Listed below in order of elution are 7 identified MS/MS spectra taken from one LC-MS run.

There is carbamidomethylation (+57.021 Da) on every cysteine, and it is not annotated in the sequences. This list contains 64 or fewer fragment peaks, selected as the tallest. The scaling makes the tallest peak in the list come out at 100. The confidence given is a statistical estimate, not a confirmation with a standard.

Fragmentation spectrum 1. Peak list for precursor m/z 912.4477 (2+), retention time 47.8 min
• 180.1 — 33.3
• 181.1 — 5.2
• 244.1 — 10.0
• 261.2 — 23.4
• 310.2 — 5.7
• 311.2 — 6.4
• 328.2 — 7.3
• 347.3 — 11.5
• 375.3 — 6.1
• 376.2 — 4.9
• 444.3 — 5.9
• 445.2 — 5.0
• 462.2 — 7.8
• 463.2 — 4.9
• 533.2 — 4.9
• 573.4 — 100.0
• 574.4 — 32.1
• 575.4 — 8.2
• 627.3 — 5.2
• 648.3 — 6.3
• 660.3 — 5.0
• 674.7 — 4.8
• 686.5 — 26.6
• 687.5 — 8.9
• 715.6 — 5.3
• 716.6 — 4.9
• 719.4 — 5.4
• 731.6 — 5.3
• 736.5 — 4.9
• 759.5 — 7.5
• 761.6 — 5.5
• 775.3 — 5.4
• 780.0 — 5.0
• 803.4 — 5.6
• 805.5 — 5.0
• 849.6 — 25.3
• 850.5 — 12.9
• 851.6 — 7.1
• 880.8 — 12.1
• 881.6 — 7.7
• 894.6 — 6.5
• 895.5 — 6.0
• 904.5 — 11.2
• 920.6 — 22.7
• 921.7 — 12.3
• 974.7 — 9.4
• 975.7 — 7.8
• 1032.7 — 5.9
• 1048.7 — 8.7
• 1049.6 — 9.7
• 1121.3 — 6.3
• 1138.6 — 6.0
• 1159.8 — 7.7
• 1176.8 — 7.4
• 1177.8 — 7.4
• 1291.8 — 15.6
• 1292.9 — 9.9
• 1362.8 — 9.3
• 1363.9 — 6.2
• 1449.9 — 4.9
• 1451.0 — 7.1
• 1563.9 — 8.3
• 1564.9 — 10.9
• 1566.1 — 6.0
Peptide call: LM[Oxidation]NSADQQAYLPETVK, probability 99%
Precursor mass error: +2.0 ppm | From protein: Uncharacterized protein (TGME49_266630, A0A125YLZ6) | Residues: 493-508 | Protein's organism: Toxoplasma gondii
Peaks accounted for: {"244.1": "b2-NH3", "261.2": "b2", "347.3": "y3 or a3", "375.3": "b3", "444.3": "b4-H2O", "462.2": "b4", "533.2": "b5", "573.4": "y5", "574.4": "y5 isotope", "648.3": "b6", "686.5": "y6", "687.5": "y6 isotope", "759.5": "b7-NH3", "849.6": "y7", "850.5": "y7 isotope", "904.5": "b8", "920.6": "y8", "921.7": "y8 isotope", "1048.7": "y9", "1138.6": "b10", "1159.8": "y10-NH3", "1176.8": "y10", "1291.8": "y11", "1292.9": "y11 isotope", "1362.8": "y12", "1363.9": "y12 isotope", "1449.9": "y13", "1563.9": "y14"}

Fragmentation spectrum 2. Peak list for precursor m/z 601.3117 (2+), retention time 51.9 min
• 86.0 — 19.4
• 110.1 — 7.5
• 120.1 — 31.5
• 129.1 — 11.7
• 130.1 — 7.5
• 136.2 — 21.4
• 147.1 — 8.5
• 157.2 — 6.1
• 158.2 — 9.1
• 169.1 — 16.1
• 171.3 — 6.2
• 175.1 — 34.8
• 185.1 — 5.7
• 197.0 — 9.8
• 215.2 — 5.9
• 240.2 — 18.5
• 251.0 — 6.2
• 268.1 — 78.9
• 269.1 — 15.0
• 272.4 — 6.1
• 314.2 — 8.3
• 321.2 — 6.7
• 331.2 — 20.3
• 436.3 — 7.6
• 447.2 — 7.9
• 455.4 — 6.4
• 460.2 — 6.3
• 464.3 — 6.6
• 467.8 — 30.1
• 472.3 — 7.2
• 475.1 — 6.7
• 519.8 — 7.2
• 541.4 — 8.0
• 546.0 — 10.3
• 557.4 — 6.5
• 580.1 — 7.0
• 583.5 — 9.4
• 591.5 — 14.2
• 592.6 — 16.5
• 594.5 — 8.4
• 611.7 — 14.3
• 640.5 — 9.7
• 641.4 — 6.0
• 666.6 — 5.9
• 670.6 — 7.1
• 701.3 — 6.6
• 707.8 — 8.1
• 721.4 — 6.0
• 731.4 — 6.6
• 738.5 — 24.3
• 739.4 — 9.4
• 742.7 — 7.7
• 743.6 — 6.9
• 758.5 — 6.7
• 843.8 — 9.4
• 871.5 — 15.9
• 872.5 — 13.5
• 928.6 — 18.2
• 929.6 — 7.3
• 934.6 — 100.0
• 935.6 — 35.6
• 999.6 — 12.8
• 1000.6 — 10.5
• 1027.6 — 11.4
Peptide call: [Gln->pyro-Glu]-QRPVFMEGVR, probability 99%
Precursor mass error: +1.2 ppm
Peaks accounted for: {"120.1": "F immonium", "157.2": "y1-H2O", "158.2": "y1-NH3", "175.1": "y1", "240.2": "a2", "251.0": "b2-NH3", "268.1": "b2", "314.2": "y3-NH3", "331.2": "y3", "447.2": "b4-NH3", "460.2": "y4", "464.3": "b4", "467.8": "y8 2+", "546.0": "y9 2+", "591.5": "y5", "592.6": "prec-H2O 2+", "594.5": "b5-NH3", "721.4": "y6-NH3", "738.5": "y6", "739.4": "y6 isotope", "742.7": "b6", "871.5": "b7", "928.6": "b8", "929.6": "b8 isotope", "934.6": "y8", "935.6": "y8 isotope", "999.6": "a9", "1027.6": "b9"}

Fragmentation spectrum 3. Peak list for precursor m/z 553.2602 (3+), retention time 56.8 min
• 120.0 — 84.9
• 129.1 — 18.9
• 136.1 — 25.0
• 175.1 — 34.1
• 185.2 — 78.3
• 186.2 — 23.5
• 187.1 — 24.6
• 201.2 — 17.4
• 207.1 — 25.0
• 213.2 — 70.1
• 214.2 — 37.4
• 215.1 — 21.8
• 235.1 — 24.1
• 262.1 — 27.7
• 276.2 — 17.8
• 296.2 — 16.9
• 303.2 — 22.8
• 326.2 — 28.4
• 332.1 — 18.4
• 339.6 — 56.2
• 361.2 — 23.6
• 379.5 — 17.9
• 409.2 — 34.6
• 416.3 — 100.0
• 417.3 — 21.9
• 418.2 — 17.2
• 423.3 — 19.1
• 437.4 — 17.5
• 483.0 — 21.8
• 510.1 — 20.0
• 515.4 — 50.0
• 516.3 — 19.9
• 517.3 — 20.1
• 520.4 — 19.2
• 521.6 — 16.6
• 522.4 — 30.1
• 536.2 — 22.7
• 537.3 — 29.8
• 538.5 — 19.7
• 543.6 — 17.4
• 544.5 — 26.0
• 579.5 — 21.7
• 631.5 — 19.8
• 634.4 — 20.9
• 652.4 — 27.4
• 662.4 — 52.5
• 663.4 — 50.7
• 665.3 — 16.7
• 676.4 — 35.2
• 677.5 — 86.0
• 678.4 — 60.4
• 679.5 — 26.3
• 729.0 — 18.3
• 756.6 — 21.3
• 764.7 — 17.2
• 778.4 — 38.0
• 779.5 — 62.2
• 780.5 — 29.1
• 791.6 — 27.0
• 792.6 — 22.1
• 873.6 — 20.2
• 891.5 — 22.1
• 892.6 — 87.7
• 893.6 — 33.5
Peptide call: M[Oxidation]NFQQSDEFVLQR, probability 99%
Precursor mass error: +1.3 ppm | From protein: PDI family protein (TGME49_225790, A0A125YFI4) | Residues: 144-156 | Protein's organism: Toxoplasma gondii
Peaks accounted for: {"120.0": "F immonium", "175.1": "y1", "262.1": "b2", "303.2": "y2", "409.2": "b3", "416.3": "y3", "417.3": "y3 isotope", "515.4": "y4", "516.3": "y4 isotope", "537.3": "b4", "662.4": "y5", "665.3": "b5", "791.6": "y6"}

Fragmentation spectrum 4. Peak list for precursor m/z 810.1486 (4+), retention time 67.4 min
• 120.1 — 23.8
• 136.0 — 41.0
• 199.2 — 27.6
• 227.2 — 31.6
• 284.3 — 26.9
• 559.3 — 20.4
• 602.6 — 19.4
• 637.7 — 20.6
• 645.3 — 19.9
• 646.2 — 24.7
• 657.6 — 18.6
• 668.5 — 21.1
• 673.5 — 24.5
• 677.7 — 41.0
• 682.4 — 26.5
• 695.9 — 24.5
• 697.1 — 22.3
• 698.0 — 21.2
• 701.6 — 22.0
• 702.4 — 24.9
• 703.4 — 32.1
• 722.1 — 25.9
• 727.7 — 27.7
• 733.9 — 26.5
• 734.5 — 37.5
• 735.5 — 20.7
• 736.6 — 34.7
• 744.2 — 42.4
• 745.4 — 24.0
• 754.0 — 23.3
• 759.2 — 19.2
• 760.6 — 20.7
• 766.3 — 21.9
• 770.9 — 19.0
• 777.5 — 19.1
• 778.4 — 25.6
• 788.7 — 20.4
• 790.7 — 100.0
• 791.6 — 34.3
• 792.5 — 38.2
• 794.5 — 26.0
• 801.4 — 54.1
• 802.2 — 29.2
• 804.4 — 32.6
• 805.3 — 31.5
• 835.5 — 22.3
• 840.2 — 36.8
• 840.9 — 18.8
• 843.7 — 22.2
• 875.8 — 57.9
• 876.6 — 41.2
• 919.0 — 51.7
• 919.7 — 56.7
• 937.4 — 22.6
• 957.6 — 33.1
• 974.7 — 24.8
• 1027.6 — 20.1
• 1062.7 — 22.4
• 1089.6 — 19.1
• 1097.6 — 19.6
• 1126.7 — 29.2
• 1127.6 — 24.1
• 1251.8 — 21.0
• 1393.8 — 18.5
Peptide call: KTQTFSTYSDNQSAVLIQVYEGERPM[Oxidation]TK, probability 90%
Precursor mass error: -0.2 ppm | From protein: Chaperonin protein BiP (TGME49_311720, A0A125YJG5) | Residues: 454-481 | Protein's organism: Toxoplasma gondii
Peaks accounted for: {"120.1": "F immonium", "136.0": "Y immonium", "637.7": "b11 2+", "701.6": "b12 2+", "733.9": "y12 2+", "777.5": "y6", "790.7": "y13 2+", "794.5": "b7", "840.2": "y14 2+", "875.8": "y15 2+", "919.0": "y16 2+", "957.6": "b8", "1027.6": "b9-NH3", "1097.6": "y19 2+", "1126.7": "y9", "1127.6": "y9 isotope"}

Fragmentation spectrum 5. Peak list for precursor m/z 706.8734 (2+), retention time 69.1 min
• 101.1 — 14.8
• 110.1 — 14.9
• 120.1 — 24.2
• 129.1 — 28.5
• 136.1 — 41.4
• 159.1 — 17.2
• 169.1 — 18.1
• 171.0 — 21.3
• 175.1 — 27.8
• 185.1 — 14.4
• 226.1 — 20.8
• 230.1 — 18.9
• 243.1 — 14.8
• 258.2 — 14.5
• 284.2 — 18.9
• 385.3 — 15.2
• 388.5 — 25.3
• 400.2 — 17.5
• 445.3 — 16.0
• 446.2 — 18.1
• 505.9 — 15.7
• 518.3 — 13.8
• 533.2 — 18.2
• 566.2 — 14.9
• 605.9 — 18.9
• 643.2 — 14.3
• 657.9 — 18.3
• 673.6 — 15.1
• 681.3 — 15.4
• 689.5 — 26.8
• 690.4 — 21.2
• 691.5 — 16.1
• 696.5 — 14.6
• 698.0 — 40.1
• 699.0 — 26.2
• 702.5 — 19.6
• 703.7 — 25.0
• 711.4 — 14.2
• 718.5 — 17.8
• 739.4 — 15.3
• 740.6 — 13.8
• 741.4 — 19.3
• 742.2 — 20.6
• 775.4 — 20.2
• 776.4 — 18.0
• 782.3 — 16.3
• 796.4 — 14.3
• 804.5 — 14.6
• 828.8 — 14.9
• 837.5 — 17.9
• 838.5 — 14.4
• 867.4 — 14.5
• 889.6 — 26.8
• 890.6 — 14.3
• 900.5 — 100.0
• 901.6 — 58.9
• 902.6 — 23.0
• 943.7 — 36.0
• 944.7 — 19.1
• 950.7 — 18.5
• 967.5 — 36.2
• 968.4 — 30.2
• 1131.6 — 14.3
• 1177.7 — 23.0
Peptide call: GLLTQPLLDDGDR, probability 99%
Precursor mass error: +1.1 ppm | From protein: Vacuolar transporter chaperone complex subunit 2 (vtc2, A0A125YS36) | Residues: 976-988 | Protein's organism: Toxoplasma gondii
Peaks accounted for: {"171.0": "b2", "175.1": "y1", "284.2": "b3", "385.3": "b4", "445.3": "y4-NH3", "698.0": "prec-H2O 2+", "900.5": "y8", "901.6": "y8 isotope"}

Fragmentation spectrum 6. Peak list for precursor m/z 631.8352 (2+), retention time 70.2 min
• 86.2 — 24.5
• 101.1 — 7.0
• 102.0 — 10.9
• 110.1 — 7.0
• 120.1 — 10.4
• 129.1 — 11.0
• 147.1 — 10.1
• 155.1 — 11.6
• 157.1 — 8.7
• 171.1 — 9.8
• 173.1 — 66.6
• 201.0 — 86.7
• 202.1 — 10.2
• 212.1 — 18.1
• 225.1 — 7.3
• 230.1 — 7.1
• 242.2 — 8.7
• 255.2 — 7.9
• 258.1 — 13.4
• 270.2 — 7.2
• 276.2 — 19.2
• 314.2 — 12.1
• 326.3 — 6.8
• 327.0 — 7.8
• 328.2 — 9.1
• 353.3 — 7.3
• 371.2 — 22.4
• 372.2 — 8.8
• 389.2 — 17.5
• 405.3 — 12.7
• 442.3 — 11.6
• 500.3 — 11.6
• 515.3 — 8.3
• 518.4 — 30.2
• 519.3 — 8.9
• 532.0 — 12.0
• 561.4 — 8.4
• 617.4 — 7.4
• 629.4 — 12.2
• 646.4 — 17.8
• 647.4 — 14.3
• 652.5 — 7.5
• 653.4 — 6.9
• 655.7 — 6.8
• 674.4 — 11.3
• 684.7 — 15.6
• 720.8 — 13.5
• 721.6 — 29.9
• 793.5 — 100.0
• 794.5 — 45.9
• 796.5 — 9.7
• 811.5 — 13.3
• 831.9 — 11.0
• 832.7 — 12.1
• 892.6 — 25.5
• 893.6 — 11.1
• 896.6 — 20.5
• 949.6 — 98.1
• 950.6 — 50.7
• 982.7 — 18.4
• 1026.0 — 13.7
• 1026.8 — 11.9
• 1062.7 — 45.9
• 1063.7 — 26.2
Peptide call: AELGVFQELEK, probability 99%
Precursor mass error: +0.3 ppm | From protein: G protein gamma domain-containing protein (TGME49_252880, S8FDT0) | Residues: 2660-2670 | Protein's organism: Toxoplasma gondii
Peaks accounted for: {"86.2": "L/I immonium", "120.1": "F immonium", "129.1": "y1-H2O", "147.1": "y1", "173.1": "a2", "201.0": "b2", "276.2": "y2", "314.2": "b3", "353.3": "b4-H2O", "371.2": "b4", "389.2": "y3", "442.3": "a5", "500.3": "y4-H2O", "518.4": "y4", "519.3": "y4 isotope", "532.0": "y9 2+", "617.4": "b6", "629.4": "y5-NH3", "646.4": "y5", "793.5": "y6", "794.5": "y6 isotope", "892.6": "y7", "893.6": "y7 isotope", "949.6": "y8", "950.6": "y8 isotope", "1062.7": "y9", "1063.7": "y9 isotope"}

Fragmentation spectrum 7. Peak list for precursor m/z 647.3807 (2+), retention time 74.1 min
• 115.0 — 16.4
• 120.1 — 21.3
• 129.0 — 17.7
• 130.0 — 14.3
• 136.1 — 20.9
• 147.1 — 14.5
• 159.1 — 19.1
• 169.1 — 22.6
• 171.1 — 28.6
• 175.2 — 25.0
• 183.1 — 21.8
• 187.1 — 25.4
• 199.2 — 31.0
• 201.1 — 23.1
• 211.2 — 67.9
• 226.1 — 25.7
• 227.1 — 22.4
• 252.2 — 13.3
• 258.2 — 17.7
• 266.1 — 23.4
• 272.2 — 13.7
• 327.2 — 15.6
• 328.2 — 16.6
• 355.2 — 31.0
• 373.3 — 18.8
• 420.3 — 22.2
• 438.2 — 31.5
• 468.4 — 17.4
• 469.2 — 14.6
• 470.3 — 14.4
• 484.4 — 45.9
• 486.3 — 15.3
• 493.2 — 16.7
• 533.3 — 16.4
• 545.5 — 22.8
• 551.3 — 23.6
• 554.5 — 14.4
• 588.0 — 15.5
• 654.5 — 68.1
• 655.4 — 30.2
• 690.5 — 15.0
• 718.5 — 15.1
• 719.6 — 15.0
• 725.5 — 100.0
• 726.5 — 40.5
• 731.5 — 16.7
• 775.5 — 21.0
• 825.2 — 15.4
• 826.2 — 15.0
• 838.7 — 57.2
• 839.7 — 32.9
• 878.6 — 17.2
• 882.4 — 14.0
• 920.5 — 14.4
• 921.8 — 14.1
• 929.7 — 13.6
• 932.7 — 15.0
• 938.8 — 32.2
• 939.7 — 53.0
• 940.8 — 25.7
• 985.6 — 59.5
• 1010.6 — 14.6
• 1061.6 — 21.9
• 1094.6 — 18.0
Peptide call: EGPATLAGLPLVR, probability 99%
Precursor mass error: +1.2 ppm | From protein: AP2 domain transcription factor AP2VIII-2 (AP2VIII2, S8GJZ9) | Residues: 1564-1576 | Protein's organism: Toxoplasma gondii
Peaks accounted for: {"159.1": "a2", "169.1": "b2-H2O", "175.2": "y1", "187.1": "b2", "327.2": "a4", "355.2": "b4", "484.4": "y4", "551.3": "b6-H2O", "554.5": "y11 2+", "654.5": "y6", "655.4": "y6 isotope", "725.5": "y7", "726.5": "y7 isotope", "838.7": "y8", "839.7": "y8 isotope", "939.7": "y9", "940.8": "y9 isotope", "1010.6": "y10"}

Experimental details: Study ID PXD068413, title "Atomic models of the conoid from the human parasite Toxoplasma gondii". Sample: Toxoplasma gondii. The proteins had been digested by trypsin. The experiment used Orbitrap Eclipse as its mass spectrometer. MS2 resolution: low (0.5 m/z tolerance).